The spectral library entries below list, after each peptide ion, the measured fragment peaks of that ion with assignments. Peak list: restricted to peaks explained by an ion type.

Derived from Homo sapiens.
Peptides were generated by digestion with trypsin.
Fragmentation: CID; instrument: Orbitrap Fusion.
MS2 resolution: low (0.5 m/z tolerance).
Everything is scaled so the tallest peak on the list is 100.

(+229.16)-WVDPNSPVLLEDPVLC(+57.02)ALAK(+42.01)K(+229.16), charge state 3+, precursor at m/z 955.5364
376.24, 75 y1
546.33, 80 y2
617.36, 72 y3
619.40, 26 b9(2+)
630.30, 25 b3
636.02, 31 y9(2+)
676.03, 22 b10(2+)
730.42, 33 y4
896.28, 22 b14(2+)
1012.41, 22 y16(2+)
1068.26, 57 b17(2+)
1124.75, 78 b18(2+)
1160.47, 100 b19(2+)
1245.38, 38 b20(2+)
Confidence in the match: firm

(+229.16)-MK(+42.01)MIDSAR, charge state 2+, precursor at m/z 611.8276
333.26, 64 a1 or y3
561.33, 5 y5
602.82, 41 parent-18(2+)
662.37, 16 b3
692.39, 8 y6
775.45, 10 b4
862.45, 12 y7
890.44, 100 b5
891.55, 7 b5+i
977.46, 9 b6
1030.52, 6 b7-18
1048.60, 10 b7
Confidence in the match: firm